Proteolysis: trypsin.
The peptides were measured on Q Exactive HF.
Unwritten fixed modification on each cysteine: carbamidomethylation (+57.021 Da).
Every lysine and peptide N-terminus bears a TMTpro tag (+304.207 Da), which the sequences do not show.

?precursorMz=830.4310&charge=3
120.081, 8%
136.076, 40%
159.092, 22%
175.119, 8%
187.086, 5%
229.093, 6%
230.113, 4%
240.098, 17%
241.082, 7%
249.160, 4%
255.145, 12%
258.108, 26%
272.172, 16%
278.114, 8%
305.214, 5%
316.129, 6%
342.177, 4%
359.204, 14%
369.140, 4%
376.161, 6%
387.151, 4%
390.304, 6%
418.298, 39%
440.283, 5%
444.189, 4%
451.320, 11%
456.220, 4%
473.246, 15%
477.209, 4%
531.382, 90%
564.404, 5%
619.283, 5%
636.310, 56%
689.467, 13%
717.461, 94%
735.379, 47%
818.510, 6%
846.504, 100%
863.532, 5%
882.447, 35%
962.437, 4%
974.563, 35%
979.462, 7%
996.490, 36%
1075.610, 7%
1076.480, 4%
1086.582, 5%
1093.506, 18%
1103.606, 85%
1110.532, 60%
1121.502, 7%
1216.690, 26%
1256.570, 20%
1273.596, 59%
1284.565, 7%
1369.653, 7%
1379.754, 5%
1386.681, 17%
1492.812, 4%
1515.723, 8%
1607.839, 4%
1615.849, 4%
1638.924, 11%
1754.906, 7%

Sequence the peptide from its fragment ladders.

A precursor at m/z 830.4310 with charge 3+ means a neutral mass of 2488.271 Da.

The y ladder begins at 19.018 (water plus a proton) and is read from the C-terminus:
y1 175.119: +156.101 = R
y2 272.172: +97.053 = P
y3 359.204: +87.032 = S
y4 473.246: +114.042 = N
y5 636.310: +163.064 = Y
y6 735.379: +99.069 = V
y7 882.447: +147.068 = F
y8 996.490: +114.043 = N
y9 1110.532: +114.042 = N
y10 1273.596: +163.064 = Y
y11 1386.681: +113.085 = L/I
y12 1515.723: +129.042 = E
From the final y ion to the full peptide (MH+): 973.56 = an unread stretch

b series (read from the N-terminus; start 1.007, a proton):
b1 418.298: +417.291 = L/I with the terminal +304.21
b2 531.382: +113.084 = L/I
b3 717.461: +186.079 = W
b4 846.504: +129.043 = E
b5 974.563: +128.059 = Q
b6 1103.606: +129.043 = E
b7 1216.690: +113.084 = L/I
b8 1379.754: +163.064 = Y
b10 1607.839: +228.085 = a gap, perhaps M + P, or N + N
b11 1754.906: +147.067 = F

The matching peptide is LLWEQELYNNFVYNSPR; 2488.271 Da is its calculated mass. Note that the steps do not separate L from I.

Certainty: 99%
Ion assignments: y1+ +R = 175.119, y2+ +P = 272.172, y3+ +S = 359.204, y4+ +N = 473.246, y5+ +Y = 636.310, y6+ +V = 735.379, y7+ +F = 882.447, y8+ +N = 996.490, y9+ +N = 1110.532, y10+ +Y = 1273.596, y11+ +L = 1386.681, y12+ +E = 1515.723, b1+ +L = 418.298, b2+ +L = 531.382, b3+ +W = 717.461, b4+ +E = 846.504, b5+ +Q = 974.563, b6+ +E = 1103.606, b7+ +L = 1216.690, b8+ +Y = 1379.754, b10+ +NN = 1607.839, b11+ +F = 1754.906, y2-NH3+ = 255.145, y3-NH3+ = 342.177, y4-NH3+ = 456.220, y5-NH3+ = 619.283, y8-NH3+ = 979.462, y9-NH3+ = 1093.506, y10-NH3+ = 1256.570, y11-NH3+ = 1369.653, b6-NH3+ = 1086.582, a1+ = 390.304, a3+ = 689.467, a4+ = 818.510, a6+ = 1075.610, internal NN = 229.093, internal EQ-CO = 230.113, internal EQ-H2O = 240.098, internal EQ = 258.108, internal YN = 278.114, internal WE = 316.129, internal EQE-H2O = 369.140, internal NNF = 376.161, internal EQE = 387.151, internal WEQ = 444.189, F immonium = 120.081, Y immonium = 136.076, W immonium = 159.092, whole tag = 305.214